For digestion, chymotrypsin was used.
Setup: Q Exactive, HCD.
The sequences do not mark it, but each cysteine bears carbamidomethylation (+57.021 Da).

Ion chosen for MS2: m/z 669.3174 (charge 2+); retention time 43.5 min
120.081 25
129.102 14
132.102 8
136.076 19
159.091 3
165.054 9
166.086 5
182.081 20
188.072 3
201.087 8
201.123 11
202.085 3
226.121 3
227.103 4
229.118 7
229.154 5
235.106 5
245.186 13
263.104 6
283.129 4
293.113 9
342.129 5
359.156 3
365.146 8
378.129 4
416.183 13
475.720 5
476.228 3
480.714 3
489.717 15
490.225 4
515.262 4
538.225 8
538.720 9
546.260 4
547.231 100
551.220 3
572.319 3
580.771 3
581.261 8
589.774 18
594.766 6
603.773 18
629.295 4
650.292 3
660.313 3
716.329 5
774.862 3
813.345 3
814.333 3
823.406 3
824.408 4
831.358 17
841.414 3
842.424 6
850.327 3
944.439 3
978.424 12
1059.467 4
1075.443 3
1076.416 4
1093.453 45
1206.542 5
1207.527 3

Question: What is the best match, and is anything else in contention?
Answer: DKRDNSDFDLL, probability 0.98

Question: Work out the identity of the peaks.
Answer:
m/z 120.081: F immonium
m/z 132.102: y1
m/z 201.123: int DL-CO
m/z 226.121: b2-H2O
m/z 227.103: b2-NH3
m/z 229.118: int DL
m/z 235.106: int DF-CO
m/z 245.186: y2
m/z 263.104: int DF
m/z 378.129: int DFD
m/z 416.183: b7++
m/z 480.714: b8-H2O++
m/z 489.717: b8++
m/z 515.262: b4
m/z 538.225: b9-H2O++
m/z 538.720: b9-NH3++
m/z 547.231: b9++
m/z 594.766: b10-H2O++
m/z 603.773: b10++
m/z 629.295: b5
m/z 660.313: precursor-H2O++
m/z 716.329: b6
m/z 813.345: b7-H2O
m/z 814.333: b7-NH3
m/z 831.358: b7
m/z 978.424: b8
m/z 1075.443: b9-H2O
m/z 1093.453: b9
m/z 1206.542: b10

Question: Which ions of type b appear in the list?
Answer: b4, b5, b6, b7, b8, b9 and b10.